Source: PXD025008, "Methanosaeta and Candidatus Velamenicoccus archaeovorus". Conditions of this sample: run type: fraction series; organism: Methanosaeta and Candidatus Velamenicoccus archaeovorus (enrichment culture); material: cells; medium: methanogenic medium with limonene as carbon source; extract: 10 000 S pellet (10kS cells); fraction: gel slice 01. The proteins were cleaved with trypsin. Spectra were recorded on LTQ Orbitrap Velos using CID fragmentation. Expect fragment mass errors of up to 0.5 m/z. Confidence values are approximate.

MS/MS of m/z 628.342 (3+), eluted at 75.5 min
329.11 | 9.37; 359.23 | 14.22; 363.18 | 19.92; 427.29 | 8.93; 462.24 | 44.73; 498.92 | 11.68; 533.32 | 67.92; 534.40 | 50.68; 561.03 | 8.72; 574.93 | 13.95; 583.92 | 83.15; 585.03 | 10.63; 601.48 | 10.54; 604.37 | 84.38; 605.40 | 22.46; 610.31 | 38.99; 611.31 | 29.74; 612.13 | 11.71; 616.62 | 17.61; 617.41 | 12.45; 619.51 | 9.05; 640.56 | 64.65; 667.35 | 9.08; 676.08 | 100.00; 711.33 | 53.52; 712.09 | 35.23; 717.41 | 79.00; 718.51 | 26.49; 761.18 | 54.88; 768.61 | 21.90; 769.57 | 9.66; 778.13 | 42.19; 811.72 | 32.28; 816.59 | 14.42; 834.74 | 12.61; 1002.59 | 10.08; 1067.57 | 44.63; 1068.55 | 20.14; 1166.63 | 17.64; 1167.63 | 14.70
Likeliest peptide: TNLPLNDIDAVLAAVTDK
Est. probability: 0.99
Modifications: none | Monoisotopic mass: 1882.0048 Da | Intensity explained: 77% | Bond coverage: 11 of 17 | Measured neutral mass: 1882.004 Da
Fragment ions: b3 = 329.11; y7 2+ = 359.23; y3 = 363.18; y4 = 462.24; b9 2+ = 498.92; y5 = 533.32; b11-H2O 2+ = 574.93; b11 2+ = 583.92; y6 = 604.37; y6 iso1 = 605.40; b12 2+ = 640.56; b13 2+ = 676.08; b14 2+ = 711.33; y7 = 717.41; y7 iso1 = 718.51; b15 2+ = 761.18; y15 2+ = 778.13; b16 2+ = 811.72; y8 = 816.59; y16 2+ = 834.74; y10 = 1002.59; b10 = 1067.57; b10 iso1 = 1068.55; b11 = 1166.63; b11 iso1 = 1167.63